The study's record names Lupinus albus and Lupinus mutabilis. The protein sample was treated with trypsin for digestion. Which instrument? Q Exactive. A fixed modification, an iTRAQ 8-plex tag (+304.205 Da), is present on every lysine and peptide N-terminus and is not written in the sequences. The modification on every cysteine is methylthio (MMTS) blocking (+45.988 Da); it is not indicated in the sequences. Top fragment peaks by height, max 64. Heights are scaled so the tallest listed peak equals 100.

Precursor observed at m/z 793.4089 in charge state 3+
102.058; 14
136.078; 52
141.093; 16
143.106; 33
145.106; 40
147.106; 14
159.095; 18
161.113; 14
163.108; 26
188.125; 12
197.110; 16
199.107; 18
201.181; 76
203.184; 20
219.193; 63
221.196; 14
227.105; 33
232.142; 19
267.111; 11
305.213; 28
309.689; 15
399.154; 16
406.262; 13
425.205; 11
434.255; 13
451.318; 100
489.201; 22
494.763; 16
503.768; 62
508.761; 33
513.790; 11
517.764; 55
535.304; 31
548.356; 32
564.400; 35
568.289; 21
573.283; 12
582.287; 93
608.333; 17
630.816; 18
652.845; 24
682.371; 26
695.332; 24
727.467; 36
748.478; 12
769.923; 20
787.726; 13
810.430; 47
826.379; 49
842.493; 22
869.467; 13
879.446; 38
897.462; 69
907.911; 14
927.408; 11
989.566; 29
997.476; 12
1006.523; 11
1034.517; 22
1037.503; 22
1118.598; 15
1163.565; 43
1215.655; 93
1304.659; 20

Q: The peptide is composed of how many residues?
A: Number of residues: 14.

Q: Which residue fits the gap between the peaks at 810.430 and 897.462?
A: The gap equals 87.032 and corresponds to serine (S), which has a residue mass of 87.032.

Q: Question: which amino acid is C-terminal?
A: Lysine, K.

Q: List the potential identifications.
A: TEFQSHEPEFDYLK, confident

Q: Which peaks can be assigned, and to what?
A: 136.08 = immonium Y; 199.11 = internal-EP-CO; 227.11 = internal-EP; 267.11 = internal-HE; 305.21 = intact tag; 406.26 = b1; 451.32 = y1; 489.20 = internal-PEFD; 508.76 = b6-H2O++; 517.76 = b6++; 535.30 = b2; 564.40 = y2; 573.28 = b7-H2O++; 582.29 = b7++; 608.33 = y7++; 630.82 = b8++; 682.37 = b3; 695.33 = b9++; 727.47 = y3; 787.73 = precursor-NH3+++; 810.43 = b4; 826.38 = b11++; 842.49 = y4; 869.47 = a5; 879.45 = b5-H2O; 897.46 = b5; 907.91 = b12++; 989.57 = y5; 1006.52 = a6; 1034.52 = b6; 1118.60 = y6; 1163.57 = b7; 1215.66 = y7

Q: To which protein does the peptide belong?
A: Serine/threonine-protein phosphatase 2A 55 kDa regulatory subunit B (Lalb_Chr25g0280581, A0A6A4N239, Lupinus albus), residues 99 to 112 (other genes whose proteins hold it: 9).

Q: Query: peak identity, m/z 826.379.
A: At m/z 826.379 the ion is b11++, which denotes the first 11 residues (TEFQSHEPEFD), charge 2+.